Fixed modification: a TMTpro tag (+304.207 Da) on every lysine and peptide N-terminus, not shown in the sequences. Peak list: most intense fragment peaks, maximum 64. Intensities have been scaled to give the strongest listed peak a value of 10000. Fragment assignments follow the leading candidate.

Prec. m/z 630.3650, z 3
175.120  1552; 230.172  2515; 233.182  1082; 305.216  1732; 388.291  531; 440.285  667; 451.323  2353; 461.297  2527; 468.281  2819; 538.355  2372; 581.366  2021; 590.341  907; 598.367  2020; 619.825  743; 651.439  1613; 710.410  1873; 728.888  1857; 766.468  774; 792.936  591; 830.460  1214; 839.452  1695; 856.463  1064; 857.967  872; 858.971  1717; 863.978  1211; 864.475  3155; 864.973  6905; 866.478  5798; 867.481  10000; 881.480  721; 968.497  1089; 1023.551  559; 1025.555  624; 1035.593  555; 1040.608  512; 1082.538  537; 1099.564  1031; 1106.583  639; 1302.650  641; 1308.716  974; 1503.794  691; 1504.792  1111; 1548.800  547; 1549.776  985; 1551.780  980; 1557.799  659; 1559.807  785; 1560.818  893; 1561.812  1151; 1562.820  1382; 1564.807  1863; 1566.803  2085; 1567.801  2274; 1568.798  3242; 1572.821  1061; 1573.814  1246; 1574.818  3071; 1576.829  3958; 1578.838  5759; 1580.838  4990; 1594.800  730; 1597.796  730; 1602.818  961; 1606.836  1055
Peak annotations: y1 +K = 451.323; y2 +S = 538.355; y3 +L = 651.439; y5^2 +NR = 461.297; y7^2 +EE = 590.341; y8 +E = 1308.716; b1 +Y = 468.281; b2 +I = 581.366; b3 +E = 710.410; b4 +E = 839.452; b5 +E = 968.497; b6 +N = 1082.538; b7^2 +R = 619.825; a1 = 440.285; cleaved tag = 305.216
Peptide call: YIEEENRLSK [99%]
Mass error: +9.5 ppm; Matched intensity: 21%; Cleavages seen: 9 of 9; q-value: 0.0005; From protein: Multiple C2 and transmembrane domain-containing protein 1 (Mctp1, E9PV86); Protein positions: 714-723; Species: Mus musculus

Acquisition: Biological source: Mus musculus. Conditions of this sample: run type: fraction series; material: cerebellum; fraction: 64. For digestion, trypsin was used. For these measurements the instrument was Orbitrap Exploris 480 and fragmentation was done by HCD.